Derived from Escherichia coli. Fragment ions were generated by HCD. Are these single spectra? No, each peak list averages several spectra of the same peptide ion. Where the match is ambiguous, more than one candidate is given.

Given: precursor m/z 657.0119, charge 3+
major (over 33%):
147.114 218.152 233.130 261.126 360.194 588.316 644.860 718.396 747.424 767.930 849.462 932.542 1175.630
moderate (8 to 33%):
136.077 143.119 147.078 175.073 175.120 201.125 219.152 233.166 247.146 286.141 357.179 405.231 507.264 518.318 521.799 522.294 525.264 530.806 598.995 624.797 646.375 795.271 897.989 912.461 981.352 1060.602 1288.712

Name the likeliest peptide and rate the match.
1. SSPYVFIDQGKTQIVMR (99%)

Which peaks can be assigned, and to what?
233.130 PY-CO internal, 718.396 y12++, 261.126 PY internal, 767.930 y13++, 747.424 y6, 849.462 y14++, 1175.630 y10, 932.542 y8, 360.194 PYV internal, 644.860 y11++, 588.316 y10++, 147.078 a2, 136.077 Imm-Y, 175.120 y1, 219.152 VF-CO internal, 357.179 IDQ internal, 522.294 y9-NH3++, 1060.602 y9, 518.318 y4, 598.995 y15+++, 175.073 b2, 530.806 y9++, 646.375 y5, 247.146 VF internal, 405.231 y3, 521.799 y9-H2O++, 507.264 PYVF internal, 1288.712 y11